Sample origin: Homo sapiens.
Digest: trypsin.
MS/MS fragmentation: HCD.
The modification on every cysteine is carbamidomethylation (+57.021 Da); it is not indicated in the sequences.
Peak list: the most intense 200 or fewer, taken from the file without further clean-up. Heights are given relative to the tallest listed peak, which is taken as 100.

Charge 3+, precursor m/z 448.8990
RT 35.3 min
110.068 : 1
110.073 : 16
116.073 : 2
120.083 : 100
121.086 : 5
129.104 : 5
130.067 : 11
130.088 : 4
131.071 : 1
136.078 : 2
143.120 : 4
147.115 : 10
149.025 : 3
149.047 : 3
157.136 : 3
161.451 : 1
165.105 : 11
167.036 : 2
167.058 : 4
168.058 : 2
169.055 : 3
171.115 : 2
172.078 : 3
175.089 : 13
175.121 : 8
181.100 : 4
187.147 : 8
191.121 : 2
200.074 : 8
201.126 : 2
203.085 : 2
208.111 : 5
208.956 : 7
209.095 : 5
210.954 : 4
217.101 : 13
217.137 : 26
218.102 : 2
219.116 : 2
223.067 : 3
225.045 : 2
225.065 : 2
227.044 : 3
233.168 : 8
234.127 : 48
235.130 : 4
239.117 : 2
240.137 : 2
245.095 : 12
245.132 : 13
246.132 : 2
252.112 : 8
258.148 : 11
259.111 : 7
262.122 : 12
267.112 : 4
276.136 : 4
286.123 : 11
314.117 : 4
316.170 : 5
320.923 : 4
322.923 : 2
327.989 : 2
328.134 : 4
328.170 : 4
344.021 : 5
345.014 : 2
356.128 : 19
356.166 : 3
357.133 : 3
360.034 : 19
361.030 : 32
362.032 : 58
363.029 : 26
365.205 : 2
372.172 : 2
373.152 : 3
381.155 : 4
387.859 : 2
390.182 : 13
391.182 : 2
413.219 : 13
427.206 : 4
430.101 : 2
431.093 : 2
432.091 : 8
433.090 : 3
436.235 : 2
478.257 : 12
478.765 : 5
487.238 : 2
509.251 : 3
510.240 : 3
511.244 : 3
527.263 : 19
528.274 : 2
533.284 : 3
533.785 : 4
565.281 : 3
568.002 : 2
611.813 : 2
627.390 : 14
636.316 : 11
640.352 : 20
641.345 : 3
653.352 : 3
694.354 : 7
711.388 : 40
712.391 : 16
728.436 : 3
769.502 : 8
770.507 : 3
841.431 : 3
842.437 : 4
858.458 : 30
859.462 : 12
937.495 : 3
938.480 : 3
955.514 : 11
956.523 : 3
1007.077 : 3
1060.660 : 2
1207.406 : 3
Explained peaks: 147.12 (y1); 413.22 (y3); 527.26 (y4); 640.35 (y5); 711.39 (y6); 858.46 (y7); 955.51 (y8); 478.26 (y8^2+); 262.12 (b2); 390.18 (b3); 487.24 (b4); 129.10 (y1-H2O); 130.09 (y1-NH3); 258.15 (y2-H2O); 130.07 (y2-NH3^2+); 509.25 (y4-H2O); 510.24 (y4-NH3); 694.35 (y6-NH3); 841.43 (y7-NH3); 938.48 (y8-NH3); 245.10 (b2-NH3); 372.17 (b3-H2O); 373.15 (b3-NH3); 234.13 (a2); 191.12 (internal-FA-CO); 217.14 (internal-PF-CO); 219.12 (internal-FA); 239.12 (internal-HQ[Deamidated]-CO); 245.13 (internal-PF); 252.11 (internal-NH); 267.11 (internal-HQ[Deamidated]); 276.14 (internal-FQ); 316.17 (internal-PFA); 381.16 (internal-NHQ[Deamidated]); 436.24 (internal-ALNH); 110.07 (H immonium); 120.08 (F immonium); 121.09 (F immonium 13C); 235.13 (a2 13C); 391.18 (b3 13C); 712.39 (y6 13C); 859.46 (y7 13C); 956.52 (y8 13C)
Proposed sequence: NFQPFALNHQ[Deamidated]K - 0.98
Modified residues: deamidation on Q10
Theoretical neutral mass: 1343.6622 Da
Precursor error: +9.6 ppm
Bonds covered: 8 of 10
From protein: E3 ubiquitin-protein transferase RMND5A (RMND5A, Q9H871)
Species: Homo sapiens
Precursor neutral mass: 1343.675 Da